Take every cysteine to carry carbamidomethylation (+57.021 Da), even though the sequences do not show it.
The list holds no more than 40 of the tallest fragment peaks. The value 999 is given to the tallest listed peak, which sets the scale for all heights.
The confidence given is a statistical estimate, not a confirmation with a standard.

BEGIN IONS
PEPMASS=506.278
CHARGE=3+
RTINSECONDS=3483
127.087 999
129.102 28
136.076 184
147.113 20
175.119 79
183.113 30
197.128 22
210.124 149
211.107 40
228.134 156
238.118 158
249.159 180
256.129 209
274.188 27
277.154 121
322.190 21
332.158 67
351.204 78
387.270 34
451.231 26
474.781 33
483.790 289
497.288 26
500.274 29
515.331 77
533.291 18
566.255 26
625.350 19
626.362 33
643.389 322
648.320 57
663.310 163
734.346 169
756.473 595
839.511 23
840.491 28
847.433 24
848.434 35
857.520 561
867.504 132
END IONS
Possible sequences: {"QIDKLASLDDVTAK": 0.90}
Backbone bonds with an ion: 4 of 13; Precursor neutral mass: 1515.812 Da; Order not shown by the fragments: Q1-A6, S7-L8, D10-A13
Fragment matches: 648.320 = y6, 848.434 = y8, 500.274 = precursor-18^3, 129.102 = y1-18, 451.231 = y9-18^2, 147.113 = y1, 533.291 = y5
Likely co-fragmented peptide: YLAPDEFR/2 at m/z 505.75, with 175.119 = y1, 277.154 = b2, 322.190 = y2, 566.255 = y4, 663.310 = y5, 734.346 = y6, 847.433 = y7

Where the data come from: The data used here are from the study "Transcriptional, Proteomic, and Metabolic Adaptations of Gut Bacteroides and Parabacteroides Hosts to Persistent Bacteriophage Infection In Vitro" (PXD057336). Cleaved with trypsin. Spectra were recorded on Orbitrap Exploris 480 using HCD fragmentation.